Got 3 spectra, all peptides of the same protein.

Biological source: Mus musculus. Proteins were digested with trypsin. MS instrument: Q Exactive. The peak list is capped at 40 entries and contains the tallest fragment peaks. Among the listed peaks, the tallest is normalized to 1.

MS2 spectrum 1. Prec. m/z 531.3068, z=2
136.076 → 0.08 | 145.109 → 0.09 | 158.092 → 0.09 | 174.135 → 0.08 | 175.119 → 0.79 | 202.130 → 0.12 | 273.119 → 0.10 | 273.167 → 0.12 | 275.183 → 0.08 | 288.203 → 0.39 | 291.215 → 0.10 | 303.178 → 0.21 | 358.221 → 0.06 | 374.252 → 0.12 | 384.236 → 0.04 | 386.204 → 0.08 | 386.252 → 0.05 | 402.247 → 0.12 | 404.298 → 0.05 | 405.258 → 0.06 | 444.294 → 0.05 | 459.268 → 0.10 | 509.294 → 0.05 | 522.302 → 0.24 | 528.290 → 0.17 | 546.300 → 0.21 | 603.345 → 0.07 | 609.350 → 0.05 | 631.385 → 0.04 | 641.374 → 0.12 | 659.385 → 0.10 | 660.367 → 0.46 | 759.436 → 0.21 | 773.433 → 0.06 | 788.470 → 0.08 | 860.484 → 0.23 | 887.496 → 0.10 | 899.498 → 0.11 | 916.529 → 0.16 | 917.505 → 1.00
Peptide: [iTRAQ4plex]-GTVGSILDR, 99%
Ions assigned:
136.076 → 0.08 <?> | 145.109 → 0.09 <whole tag> | 158.092 → 0.09 <y1-NH3> | 174.135 → 0.08 <a1> | 175.119 → 0.79 <y1> | 202.130 → 0.12 <b1> | 273.119 → 0.10 <y2-NH3> | 273.167 → 0.12 <?> | 275.183 → 0.08 <a2> | 288.203 → 0.39 <?> | 291.215 → 0.10 <?> | 303.178 → 0.21 <b2> | 358.221 → 0.06 <?> | 374.252 → 0.12 <a3> | 384.236 → 0.04 <b3-H2O> | 386.204 → 0.08 <y3-NH3> | 386.252 → 0.05 <?> | 402.247 → 0.12 <b3> | 404.298 → 0.05 <?> | 405.258 → 0.06 <?> | 444.294 → 0.05 <?> | 459.268 → 0.10 <b4> | 509.294 → 0.05 <?> | 522.302 → 0.24 <precursor-H2O²⁺> | 528.290 → 0.17 <b5-H2O> | 546.300 → 0.21 <b5> | 603.345 → 0.07 <y5> | 609.350 → 0.05 <?> | 631.385 → 0.04 <a6> | 641.374 → 0.12 <b6-H2O> | 659.385 → 0.10 <b6> | 660.367 → 0.46 <y6> | 759.436 → 0.21 <y7> | 773.433 → 0.06 <?> | 788.470 → 0.08 <?> | 860.484 → 0.23 <y8> | 887.496 → 0.10 <b8> | 899.498 → 0.11 <?> | 916.529 → 0.16 <?> | 917.505 → 1.00 <?>

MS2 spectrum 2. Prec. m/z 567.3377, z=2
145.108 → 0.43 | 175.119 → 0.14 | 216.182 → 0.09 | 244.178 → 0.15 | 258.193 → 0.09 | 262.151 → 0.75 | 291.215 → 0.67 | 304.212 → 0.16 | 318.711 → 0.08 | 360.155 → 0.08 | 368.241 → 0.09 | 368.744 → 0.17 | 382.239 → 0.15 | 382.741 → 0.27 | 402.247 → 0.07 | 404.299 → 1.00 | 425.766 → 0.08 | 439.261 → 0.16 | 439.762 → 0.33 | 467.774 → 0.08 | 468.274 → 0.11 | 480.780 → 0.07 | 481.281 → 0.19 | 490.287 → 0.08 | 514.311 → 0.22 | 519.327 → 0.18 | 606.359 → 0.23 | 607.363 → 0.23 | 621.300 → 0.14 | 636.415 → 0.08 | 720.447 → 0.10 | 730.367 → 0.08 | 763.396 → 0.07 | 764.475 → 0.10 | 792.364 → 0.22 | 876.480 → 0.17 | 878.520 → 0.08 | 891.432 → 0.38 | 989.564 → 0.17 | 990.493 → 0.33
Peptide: [iTRAQ4plex]-ILEDDLK[iTRAQ4plex], 99%
Ions assigned:
145.108 → 0.43 <whole tag> | 175.119 → 0.14 <?> | 216.182 → 0.09 <?> | 244.178 → 0.15 <?> | 258.193 → 0.09 <b1> | 262.151 → 0.75 <?> | 291.215 → 0.67 <y1> | 304.212 → 0.16 <?> | 318.711 → 0.08 <?> | 360.155 → 0.08 <?> | 368.241 → 0.09 <?> | 368.744 → 0.17 <?> | 382.239 → 0.15 <?> | 382.741 → 0.27 <?> | 402.247 → 0.07 <?> | 404.299 → 1.00 <y2> | 425.766 → 0.08 <?> | 439.261 → 0.16 <?> | 439.762 → 0.33 <?> | 467.774 → 0.08 <?> | 468.274 → 0.11 <?> | 480.780 → 0.07 <?> | 481.281 → 0.19 <?> | 490.287 → 0.08 <?> | 514.311 → 0.22 <?> | 519.327 → 0.18 <y3> | 606.359 → 0.23 <?> | 607.363 → 0.23 <?> | 621.300 → 0.14 <?> | 636.415 → 0.08 <?> | 720.447 → 0.10 <?> | 730.367 → 0.08 <b5> | 763.396 → 0.07 <y5> | 764.475 → 0.10 <?> | 792.364 → 0.22 <?> | 876.480 → 0.17 <y6> | 878.520 → 0.08 <?> | 891.432 → 0.38 <?> | 989.564 → 0.17 <?> | 990.493 → 0.33 <?>

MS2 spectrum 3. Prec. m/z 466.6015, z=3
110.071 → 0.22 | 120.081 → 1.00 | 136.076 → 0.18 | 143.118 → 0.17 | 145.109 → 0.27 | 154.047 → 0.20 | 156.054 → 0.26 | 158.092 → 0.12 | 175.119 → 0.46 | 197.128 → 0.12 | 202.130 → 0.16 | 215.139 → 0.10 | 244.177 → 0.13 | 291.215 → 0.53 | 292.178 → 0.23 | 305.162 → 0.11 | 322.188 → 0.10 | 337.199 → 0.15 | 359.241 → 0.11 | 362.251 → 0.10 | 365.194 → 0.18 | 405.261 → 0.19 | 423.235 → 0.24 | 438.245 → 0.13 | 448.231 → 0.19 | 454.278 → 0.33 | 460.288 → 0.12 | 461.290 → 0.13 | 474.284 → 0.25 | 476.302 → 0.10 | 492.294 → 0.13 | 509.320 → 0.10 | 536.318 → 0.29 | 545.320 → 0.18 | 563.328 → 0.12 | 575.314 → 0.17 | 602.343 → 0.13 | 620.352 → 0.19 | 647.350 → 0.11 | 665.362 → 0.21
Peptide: [iTRAQ4plex]-FLSQLEITFR, 99%
Ions assigned:
110.071 → 0.22 <?> | 120.081 → 1.00 <Imm-F> | 136.076 → 0.18 <?> | 143.118 → 0.17 <?> | 145.109 → 0.27 <whole tag> | 154.047 → 0.20 <?> | 156.054 → 0.26 <?> | 158.092 → 0.12 <y1-NH3> | 175.119 → 0.46 <y1> | 197.128 → 0.12 <internal IT-H2O> | 202.130 → 0.16 <?> | 215.139 → 0.10 <internal IT> | 244.177 → 0.13 <?> | 291.215 → 0.53 <?> | 292.178 → 0.23 <b1> | 305.162 → 0.11 <y2-NH3> | 322.188 → 0.10 <y2> | 337.199 → 0.15 <?> | 359.241 → 0.11 <?> | 362.251 → 0.10 <?> | 365.194 → 0.18 <?> | 405.261 → 0.19 <b2> | 423.235 → 0.24 <y3> | 438.245 → 0.13 <?> | 448.231 → 0.19 <?> | 454.278 → 0.33 <?> | 460.288 → 0.12 <?> | 461.290 → 0.13 <?> | 474.284 → 0.25 <b3-H2O> | 476.302 → 0.10 <?> | 492.294 → 0.13 <b3> | 509.320 → 0.10 <?> | 536.318 → 0.29 <y4> | 545.320 → 0.18 <?> | 563.328 → 0.12 <?> | 575.314 → 0.17 <?> | 602.343 → 0.13 <b4-H2O> | 620.352 → 0.19 <b4> | 647.350 → 0.11 <y5-H2O> | 665.362 → 0.21 <y5>

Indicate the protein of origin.
ATP-binding cassette sub-family E member 1 (Abce1, P61222).

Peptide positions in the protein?
ILEDDLK (159-165), GTVGSILDR (182-190), FLSQLEITFR (558-567).

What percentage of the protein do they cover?
Of the 599 residues in the protein, the peptides cover 26, or 4%.